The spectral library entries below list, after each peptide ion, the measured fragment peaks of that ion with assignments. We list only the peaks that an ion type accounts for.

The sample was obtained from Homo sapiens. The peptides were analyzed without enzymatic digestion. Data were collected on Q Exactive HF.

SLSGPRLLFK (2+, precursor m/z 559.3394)
(120.081, 7.8) = F immonium
(129.103, 10.1) = y1-H2O
(130.087, 1.7) = y1-NH3
(147.113, 4.5) = y1
(173.129, 12.2) = a2
(201.124, 5.2) = b2
(294.182, 4.0) = y2
(711.418, 1.8) = b7
(773.507, 1.8) = y6
(796.507, 1.8) = a8
(824.502, 11.0) = b8
(830.528, 5.1) = y7
(899.550, 1.2) = y8-H2O
(900.536, 1.4) = y8-NH3
(917.560, 28.0) = y8
(943.574, 3.3) = a9
(971.570, 12.4) = b9
(1030.643, 3.3) = y9
(1117.676, 100.0) = prec
Probability correct: 0.99

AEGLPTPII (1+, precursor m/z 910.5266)
(342.240, 35.1) = y3
(343.199, 7.0) = a4
(371.194, 11.4) = b4
(409.246, 6.9) = internal LPTP
(522.330, 9.8) = y5-H2O
(540.341, 100.0) = y5
(541.299, 6.1) = a6
(551.284, 10.5) = b6-H2O
(569.295, 38.1) = b6
(692.436, 53.2) = y7-H2O
(710.448, 7.5) = y7
(779.433, 27.4) = b8
(892.516, 12.6) = prec-H2O
Probability correct: 0.99

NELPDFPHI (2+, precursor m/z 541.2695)
(102.055, 1.6) = E immonium
(110.072, 2.1) = H immonium
(120.081, 4.0) = F immonium
(216.099, 12.7) = a2
(226.083, 6.4) = b2-H2O
(235.120, 3.3) = internal PH
(244.094, 36.1) = b2
(269.162, 5.4) = y2
(339.167, 1.8) = b3-H2O
(340.152, 2.5) = b3-NH3
(357.178, 16.5) = b3
(360.157, 1.6) = internal PDF
(366.215, 20.8) = y3
(457.210, 1.4) = internal PDFP
(513.284, 8.2) = y4
(594.269, 5.4) = internal PDFPH
(628.311, 4.6) = y5
(707.354, 6.0) = y6-H2O
(725.365, 100.0) = y6
(820.438, 1.6) = y7-H2O
(838.449, 24.4) = y7
Probability correct: 0.99

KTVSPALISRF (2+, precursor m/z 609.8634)
(230.151, 2.0) = b2
(329.219, 1.6) = b3
(398.241, 2.0) = b4-H2O
(409.221, 1.0) = y3
(416.252, 2.7) = b4
(522.305, 1.3) = y4
(635.389, 1.1) = y5
(706.427, 1.5) = y6
(803.480, 25.1) = y7
(890.512, 21.5) = y8
(989.580, 21.9) = y9
(1053.644, 1.3) = b10
(1072.617, 3.4) = y10-H2O
(1090.627, 24.7) = y10
(1218.723, 100.0) = prec
Probability correct: 0.99

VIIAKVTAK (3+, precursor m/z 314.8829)
(129.103, 44.4) = y1-H2O
(130.087, 10.8) = y1-NH3
(147.113, 19.8) = y1
(185.165, 45.9) = a2
(200.140, 17.5) = y2-H2O
(213.160, 7.6) = b2
(218.151, 14.3) = y2
(299.209, 6.9) = internal AKV
(319.198, 43.1) = y3
(329.219, 3.9) = internal KVT
(400.257, 17.5) = y4-H2O
(412.293, 6.1) = internal IAKV
(418.267, 40.3) = y4
(528.352, 3.0) = y5-H2O
(546.363, 39.5) = y5
(599.390, 9.8) = y6-H2O
(617.400, 100.0) = y6
(730.485, 26.9) = y7
Probability correct: 0.99